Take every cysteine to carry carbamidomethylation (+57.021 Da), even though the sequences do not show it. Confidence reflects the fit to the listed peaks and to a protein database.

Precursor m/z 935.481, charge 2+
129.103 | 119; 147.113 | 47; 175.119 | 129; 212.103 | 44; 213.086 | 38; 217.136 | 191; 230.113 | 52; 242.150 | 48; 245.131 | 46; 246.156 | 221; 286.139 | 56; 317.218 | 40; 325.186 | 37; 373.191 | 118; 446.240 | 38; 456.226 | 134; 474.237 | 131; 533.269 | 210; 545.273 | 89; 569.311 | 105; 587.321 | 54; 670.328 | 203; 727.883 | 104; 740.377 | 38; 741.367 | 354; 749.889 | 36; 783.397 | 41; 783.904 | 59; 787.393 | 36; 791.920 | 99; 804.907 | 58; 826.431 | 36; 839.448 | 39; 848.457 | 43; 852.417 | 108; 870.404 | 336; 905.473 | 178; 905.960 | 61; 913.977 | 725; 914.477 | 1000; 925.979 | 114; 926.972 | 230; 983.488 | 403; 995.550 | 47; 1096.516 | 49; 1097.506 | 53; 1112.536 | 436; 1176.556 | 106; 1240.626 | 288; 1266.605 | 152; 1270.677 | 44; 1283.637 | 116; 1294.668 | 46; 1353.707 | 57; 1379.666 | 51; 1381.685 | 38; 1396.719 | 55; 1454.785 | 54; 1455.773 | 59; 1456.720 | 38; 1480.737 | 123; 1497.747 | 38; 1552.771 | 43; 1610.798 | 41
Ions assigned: y1 = 175.119 | y2 = 246.156 | y4 = 446.240 | y5 = 533.269 | y6 = 670.328 | y7 = 741.367 | y8 = 870.404 | y9 = 983.488 | y10 = 1112.536 | y11 = 1283.637 | y12 = 1396.719 | y13 = 1497.747 | b2 = 245.131 | b3 = 373.191 | b4 = 474.237 | b5 = 587.321 | y11-NH3 = 1266.605 | y13-NH3 = 1480.737 | y13-H2O^2 = 740.377 | y14-NH3^2 = 804.907 | b4-H2O = 456.226 | b5-H2O = 569.311 | a2 = 217.136 | precursor-NH3^2 = 926.972 | QT-H2O internal = 212.103 | QT internal = 230.113 | LQ internal = 242.150
Assignment: MLQTLK[Carbamyl]ELEAHSAEAR
Estimated confidence: 0.95
Runners-up: none
Formula: C78H132N24O27S; Calculated monoisotopic mass: 1868.9414 Da; Share of listed intensity explained: 50%; Bond coverage: 13 of 15; Source protein: Myb-binding protein 1A (MYBBP1A, Q9BQG0); Residues: 576-591

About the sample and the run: The sample comes from Homo sapiens. Sample conditions: strain: LoVo. Proteins were digested with trypsin. Fragmented by HCD.